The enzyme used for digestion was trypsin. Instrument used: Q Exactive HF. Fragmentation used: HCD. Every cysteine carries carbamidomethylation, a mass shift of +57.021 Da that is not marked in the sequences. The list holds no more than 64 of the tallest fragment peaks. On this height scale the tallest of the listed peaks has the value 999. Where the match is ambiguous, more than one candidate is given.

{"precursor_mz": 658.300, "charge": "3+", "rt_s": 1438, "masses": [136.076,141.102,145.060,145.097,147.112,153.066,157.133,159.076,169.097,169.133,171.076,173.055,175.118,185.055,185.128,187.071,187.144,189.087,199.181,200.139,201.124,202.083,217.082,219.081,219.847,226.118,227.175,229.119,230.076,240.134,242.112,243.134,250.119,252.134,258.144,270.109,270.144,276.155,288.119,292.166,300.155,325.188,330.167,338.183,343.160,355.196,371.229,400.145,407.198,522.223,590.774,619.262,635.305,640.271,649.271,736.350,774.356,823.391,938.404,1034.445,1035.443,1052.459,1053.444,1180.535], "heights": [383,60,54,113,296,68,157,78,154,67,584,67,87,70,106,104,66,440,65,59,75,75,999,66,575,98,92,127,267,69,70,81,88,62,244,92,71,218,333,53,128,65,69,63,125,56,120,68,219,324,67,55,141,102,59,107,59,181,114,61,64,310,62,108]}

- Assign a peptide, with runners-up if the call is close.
  TDALDNYKNDSTIDMEK (near certain, 99%)

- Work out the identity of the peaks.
  136.076 imm(Y)
147.112 y1
157.133 internal AL-CO
159.076 internal DA-CO
185.128 internal AL
187.071 internal DA
189.087 a2
201.124 internal LD-CO
202.083 internal DN-CO
217.082 b2
229.119 internal LD
230.076 internal DN
258.144 y2-H2O
270.109 b3-H2O
276.155 y2
288.119 b3
292.166 internal YK
300.155 internal DAL
330.167 internal TID
343.160 internal LDN
407.198 y3
522.223 y4
590.774 y10 2+
619.262 b11 2+
635.305 y5
736.350 y6
823.391 y7
938.404 y8
1034.445 y9-H2O
1035.443 y9-NH3
1052.459 y9
1180.535 y10